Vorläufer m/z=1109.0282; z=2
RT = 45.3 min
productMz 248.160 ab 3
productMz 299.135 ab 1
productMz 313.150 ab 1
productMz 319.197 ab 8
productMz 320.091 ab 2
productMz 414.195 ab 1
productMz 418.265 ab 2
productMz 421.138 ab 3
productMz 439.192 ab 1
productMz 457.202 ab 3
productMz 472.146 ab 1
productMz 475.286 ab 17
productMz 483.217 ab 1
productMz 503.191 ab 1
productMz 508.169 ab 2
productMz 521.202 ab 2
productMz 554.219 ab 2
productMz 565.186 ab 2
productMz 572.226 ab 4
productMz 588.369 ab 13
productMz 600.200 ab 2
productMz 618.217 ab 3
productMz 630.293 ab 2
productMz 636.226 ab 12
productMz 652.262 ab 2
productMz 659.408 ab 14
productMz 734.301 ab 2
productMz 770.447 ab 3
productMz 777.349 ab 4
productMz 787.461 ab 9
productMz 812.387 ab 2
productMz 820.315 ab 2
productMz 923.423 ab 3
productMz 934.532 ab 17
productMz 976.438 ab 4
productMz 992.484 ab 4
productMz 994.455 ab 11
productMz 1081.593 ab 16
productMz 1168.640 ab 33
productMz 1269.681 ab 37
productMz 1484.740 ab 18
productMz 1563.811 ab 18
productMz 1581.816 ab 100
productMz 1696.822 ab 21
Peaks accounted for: y2 248.160; y3 319.197; y4 418.265; y5 475.286; y6 588.369; y7 659.408; y8 787.461; y9 934.532; y10 1081.593; y11 1168.640; y12 1269.681; y15 1581.816; b6 521.202; b7 636.226; b9 820.315; y8-17 770.447; y15-18 1563.811; y19-18(2+) 992.484; b4-18 299.135; b6-64 457.202; b6-18 503.191; b7-64 572.226; b7-18 618.217; int. PSQ 313.150; int. GM(+15.99)D 320.091; int. PSQT 414.195; int. TGM(+15.99)D 421.138
Potential peptides:
- AGSTGM(+15.99)DPSQTSFFQALGVATK, near certain, 99%
Mass error: -0.0 ppm; Share of listed intensity explained: 80%; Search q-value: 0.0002; Protein match: 60S acidic ribosomal protein P0 (PPAR00522_LOCUS22097, A0A7S0YXH1); Location: 127-148; Order not fixed by the main ion series: A1-M6, P8-S9, T21-K22

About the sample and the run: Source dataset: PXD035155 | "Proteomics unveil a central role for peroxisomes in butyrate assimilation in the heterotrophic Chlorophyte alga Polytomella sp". The biological source of the sample is Polytomella sp. SAG 198.80. The protease here was trypsin. Analysis was carried out on Q Exactive HF.